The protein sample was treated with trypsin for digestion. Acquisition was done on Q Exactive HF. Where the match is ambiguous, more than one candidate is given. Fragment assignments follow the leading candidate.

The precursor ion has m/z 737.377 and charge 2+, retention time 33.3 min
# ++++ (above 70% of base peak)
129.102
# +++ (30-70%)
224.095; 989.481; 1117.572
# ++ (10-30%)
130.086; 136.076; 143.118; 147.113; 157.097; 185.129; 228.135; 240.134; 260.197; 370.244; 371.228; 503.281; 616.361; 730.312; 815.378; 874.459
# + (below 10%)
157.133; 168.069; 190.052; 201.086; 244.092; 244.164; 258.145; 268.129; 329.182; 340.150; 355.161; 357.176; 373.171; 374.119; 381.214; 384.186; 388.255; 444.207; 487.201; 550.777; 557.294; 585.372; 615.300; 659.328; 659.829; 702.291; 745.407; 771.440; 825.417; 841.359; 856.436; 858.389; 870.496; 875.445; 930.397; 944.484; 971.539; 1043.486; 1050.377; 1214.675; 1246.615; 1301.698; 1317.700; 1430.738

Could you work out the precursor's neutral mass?
It is 1472.739 Da, since (m/z − 1.00728) × 2 gives that value.

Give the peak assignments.
a1+ 129.102
y1-NH3+ 130.086
y1+ 147.113
b1+ 157.097
internal-AE 201.086
b2+ 228.135
internal-EK-H2O 240.134
internal-DQ 244.092
internal-EK 258.145
y2+ 260.197
a3+ 329.182
internal-EKD-H2O 355.161
b3+ 357.176
y3-H2O+ 370.244
y3-NH3+ 371.228
internal-EKD 373.171
internal-DEE 374.119
y3+ 388.255
internal-AEKD 444.207
internal-DEEI 487.201
y4+ 503.281
y9-NH3++ 550.777
y10-NH3++ 615.300
y5+ 616.361
y11++ 659.328
y6+ 745.407
b7-NH3+ 841.359
y7-H2O+ 856.436
b7+ 858.389
y7+ 874.459
y8+ 989.481
y9+ 1117.572
y10+ 1246.615

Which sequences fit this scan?
1. [+43.0058]-IAEKDEEIDQLK (highly likely)